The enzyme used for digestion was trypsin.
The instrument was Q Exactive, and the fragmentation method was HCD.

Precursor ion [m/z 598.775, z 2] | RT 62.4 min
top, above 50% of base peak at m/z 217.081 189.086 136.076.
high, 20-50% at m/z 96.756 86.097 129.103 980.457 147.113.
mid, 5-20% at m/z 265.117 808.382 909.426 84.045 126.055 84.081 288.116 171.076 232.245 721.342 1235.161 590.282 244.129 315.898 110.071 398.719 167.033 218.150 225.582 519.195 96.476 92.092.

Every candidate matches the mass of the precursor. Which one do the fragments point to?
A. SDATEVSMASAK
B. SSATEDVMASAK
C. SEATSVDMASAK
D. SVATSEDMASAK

Best fit: C
Matched b and y ions by option: 2 for A, 3 for B, 8 for C and 2 for D.

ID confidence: 99%
Peak assignments:
- 147.113: y1+
- 218.150: y2+
- 721.342: y7+
- 808.382: y8+
- 909.426: y9+
- 980.457: y10+
- 217.081: b2+
- 288.116: b3+
- 129.103: y1-H2O+
- 189.086: a2+
- 84.045: immonium E-H2O
- 84.081: immonium K-NH3